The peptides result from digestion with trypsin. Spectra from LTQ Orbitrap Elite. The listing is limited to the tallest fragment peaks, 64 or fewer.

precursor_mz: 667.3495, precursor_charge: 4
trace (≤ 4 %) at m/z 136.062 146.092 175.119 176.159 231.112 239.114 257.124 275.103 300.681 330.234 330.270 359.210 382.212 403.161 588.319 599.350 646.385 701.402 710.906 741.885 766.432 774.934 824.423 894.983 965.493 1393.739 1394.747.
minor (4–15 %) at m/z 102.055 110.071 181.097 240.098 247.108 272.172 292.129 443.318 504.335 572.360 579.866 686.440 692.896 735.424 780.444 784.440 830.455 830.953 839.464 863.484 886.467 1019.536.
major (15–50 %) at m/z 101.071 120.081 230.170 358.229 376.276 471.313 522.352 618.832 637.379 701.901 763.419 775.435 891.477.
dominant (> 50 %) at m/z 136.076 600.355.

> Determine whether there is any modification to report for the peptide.
Yes, namely a TMT 6/10/11-plex tag on the N-terminus, a TMT 6/10/11-plex tag on K11, phosphorylation on S13 and a TMT 6/10/11-plex tag on K15.

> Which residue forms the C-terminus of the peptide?
K = lysine.

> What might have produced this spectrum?
(tmt)-QLEYQQFEDDK(tmt)LS(ph)QK(tmt) (0.99)

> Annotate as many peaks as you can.
376.276 (y1), 504.335 (y2), 824.423 (y9^2), 358.229 (b1), 471.313 (b2), 600.355 (b3), 763.419 (b4), 891.477 (b5), 1019.536 (b6), 686.440 (y4-H3PO4), 522.352 (y5-H3PO4^2), 579.866 (y6-H3PO4^2), 637.379 (y7-H3PO4^2), 701.901 (y8-H3PO4^2), 741.885 (y8-H2O^2), 775.435 (y9-H3PO4^2), 839.464 (y10-H3PO4^2), 330.234 (a1), 443.318 (a2), 572.360 (a3), 735.424 (a4), 863.484 (a5), 257.124 (int. QQ), 292.129 (int. YQ), 588.319 (int. DDK(tmt)), 701.402 (int. DDK(tmt)L), 101.071 (Imm-Q), 102.055 (Imm-E), 120.081 (Imm-F), 136.076 (Imm-Y), 230.170 (intact tag)